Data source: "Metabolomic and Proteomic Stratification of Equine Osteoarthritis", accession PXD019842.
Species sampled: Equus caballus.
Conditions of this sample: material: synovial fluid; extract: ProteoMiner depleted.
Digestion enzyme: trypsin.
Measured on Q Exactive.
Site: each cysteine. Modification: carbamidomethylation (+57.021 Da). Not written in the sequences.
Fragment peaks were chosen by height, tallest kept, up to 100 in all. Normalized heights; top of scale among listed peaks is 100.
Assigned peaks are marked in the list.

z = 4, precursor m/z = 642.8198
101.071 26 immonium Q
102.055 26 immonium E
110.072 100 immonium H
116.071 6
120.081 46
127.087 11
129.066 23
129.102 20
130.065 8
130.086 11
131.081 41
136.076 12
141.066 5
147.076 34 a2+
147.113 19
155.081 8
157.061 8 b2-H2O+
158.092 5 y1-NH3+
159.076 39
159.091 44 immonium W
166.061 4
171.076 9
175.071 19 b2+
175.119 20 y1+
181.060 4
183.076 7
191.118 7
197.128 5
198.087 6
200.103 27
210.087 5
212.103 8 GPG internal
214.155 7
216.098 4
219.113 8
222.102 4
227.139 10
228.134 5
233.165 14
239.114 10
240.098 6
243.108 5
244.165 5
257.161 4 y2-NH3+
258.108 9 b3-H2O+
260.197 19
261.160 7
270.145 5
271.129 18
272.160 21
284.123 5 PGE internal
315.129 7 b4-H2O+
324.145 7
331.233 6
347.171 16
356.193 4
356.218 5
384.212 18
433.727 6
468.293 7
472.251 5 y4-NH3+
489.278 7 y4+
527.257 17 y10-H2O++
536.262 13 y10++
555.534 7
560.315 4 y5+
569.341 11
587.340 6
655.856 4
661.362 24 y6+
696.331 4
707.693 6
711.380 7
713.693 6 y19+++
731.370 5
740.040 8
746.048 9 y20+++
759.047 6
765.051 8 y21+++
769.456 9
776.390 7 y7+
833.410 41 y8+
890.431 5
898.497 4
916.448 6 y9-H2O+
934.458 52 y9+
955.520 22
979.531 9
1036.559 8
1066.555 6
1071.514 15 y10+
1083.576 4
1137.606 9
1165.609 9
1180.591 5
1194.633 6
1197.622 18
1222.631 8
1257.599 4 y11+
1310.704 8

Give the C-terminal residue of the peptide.
It is arginine (R).

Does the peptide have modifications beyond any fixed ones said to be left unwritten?
No, none to report.

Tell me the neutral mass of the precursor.
2567.250 Da, calculated as (m/z − 1.00728) × 4.

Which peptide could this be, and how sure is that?
SSTGPGEQLRNALWHTGDTASQVR - secure, 99%
Likely co-fragmented peptide: SALFAQINQGESITHALK (3+), giving y1+ = 147.113 | b2+ = 159.076 | y2+ = 260.197 | b3+ = 272.160 | y3+ = 331.233 | y4+ = 468.293 | y5+ = 569.341 | y7+ = 769.456 | y8+ = 898.497 | y9+ = 955.520 | y10+ = 1083.576 | y11+ = 1197.622 | y12+ = 1310.704